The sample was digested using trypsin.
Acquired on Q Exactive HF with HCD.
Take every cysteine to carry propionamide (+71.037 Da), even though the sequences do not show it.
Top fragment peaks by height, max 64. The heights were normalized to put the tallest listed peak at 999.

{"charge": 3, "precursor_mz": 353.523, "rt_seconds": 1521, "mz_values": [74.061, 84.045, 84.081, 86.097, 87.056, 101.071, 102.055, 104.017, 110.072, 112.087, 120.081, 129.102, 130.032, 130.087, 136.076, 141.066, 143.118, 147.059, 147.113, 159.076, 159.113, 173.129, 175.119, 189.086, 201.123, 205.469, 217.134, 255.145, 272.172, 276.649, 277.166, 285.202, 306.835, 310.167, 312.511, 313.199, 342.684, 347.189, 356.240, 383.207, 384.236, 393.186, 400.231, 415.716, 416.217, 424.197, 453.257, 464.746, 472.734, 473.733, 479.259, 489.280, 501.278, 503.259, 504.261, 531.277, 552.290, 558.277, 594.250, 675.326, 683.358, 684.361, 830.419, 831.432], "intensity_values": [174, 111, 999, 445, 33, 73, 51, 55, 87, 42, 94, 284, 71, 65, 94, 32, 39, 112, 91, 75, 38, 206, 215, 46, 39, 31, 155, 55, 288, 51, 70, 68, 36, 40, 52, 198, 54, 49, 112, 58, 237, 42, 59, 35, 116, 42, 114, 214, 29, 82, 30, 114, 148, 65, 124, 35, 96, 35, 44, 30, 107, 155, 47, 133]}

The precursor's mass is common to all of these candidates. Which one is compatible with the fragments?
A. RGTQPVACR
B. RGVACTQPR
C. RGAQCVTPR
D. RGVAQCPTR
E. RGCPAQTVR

B
Ion matches (b and y): 1 for A, 8 for B, 2 for C, 4 for D and 2 for E.

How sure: 99%
Identified fragments:
- y1 +R, 175.119
- y2 +P, 272.172
- y3 +Q, 400.231
- y4 +T, 501.278
- y5 +C, 675.326
- b3 +RGV, 313.199
- b4 +A, 384.236
- b5 +C, 558.277
- y2-NH3, 255.145
- y3-NH3, 383.207
- a3, 285.202
- a4, 356.240
- T immonium, 74.061
- Q-NH3 immonium, 84.045
- Q immonium, 101.071
- R-NH3 immonium, 112.087